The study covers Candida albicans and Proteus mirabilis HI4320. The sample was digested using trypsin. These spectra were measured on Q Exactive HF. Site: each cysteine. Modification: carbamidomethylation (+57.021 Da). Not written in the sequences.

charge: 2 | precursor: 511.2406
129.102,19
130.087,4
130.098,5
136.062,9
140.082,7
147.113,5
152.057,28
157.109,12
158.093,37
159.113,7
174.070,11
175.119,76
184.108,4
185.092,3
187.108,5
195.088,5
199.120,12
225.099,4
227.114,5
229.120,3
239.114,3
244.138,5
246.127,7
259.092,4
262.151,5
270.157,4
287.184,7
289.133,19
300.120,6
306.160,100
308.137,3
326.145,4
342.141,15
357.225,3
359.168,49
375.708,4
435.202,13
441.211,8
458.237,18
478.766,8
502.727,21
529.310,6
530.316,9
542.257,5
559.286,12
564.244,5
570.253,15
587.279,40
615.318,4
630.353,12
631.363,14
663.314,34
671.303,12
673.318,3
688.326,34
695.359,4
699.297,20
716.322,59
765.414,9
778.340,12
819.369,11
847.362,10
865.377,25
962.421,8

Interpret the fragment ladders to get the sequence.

The precursor ion (m/z 511.2406, charge 2+) has a neutral mass of 1020.467 Da.

Reading the y ions from the C-terminus, with water plus a proton (19.018) as the start:
y1 175.119: +156.101 = R
y2 306.160: +131.041 = M
y3 435.202: +129.042 = E
y4 564.244: +129.042 = E
y5 663.314: +99.070 = V
y6 778.340: +115.026 = D
y7 865.377: +87.037 = S
MH+ minus the last y ion: 156.10 = R

b series | from N-terminus | start H+ (1.007):
b2 244.138: +243.131 = a gap that fits D + K, or R + S (order open)
b3 359.168: +115.030 = D
b4 458.237: +99.069 = V
b5 587.279: +129.042 = E
b6 716.322: +129.043 = E
b7 847.362: +131.040 = M
Last b -> MH+ - H2O (whole peptide): 156.10 = R

The spectrum matches RSDVEEMR, whose calculated mass is 1020.466 Da.

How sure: confident
Annotated peaks:
157.109	y1-H2O
158.093	y1-NH3
175.119	y1
227.114	b2-NH3
229.120	int VE
244.138	b2
259.092	int EE
289.133	y2-NH3
306.160	y2
342.141	b3-NH3
359.168	b3
435.202	y3
441.211	b4-NH3
458.237	b4
502.727	p-NH3^2+
559.286	a5
564.244	y4
570.253	b5-NH3
587.279	b5
663.314	y5
688.326	a6
699.297	b6-NH3
716.322	b6
778.340	y6
819.369	a7
847.362	b7
865.377	y7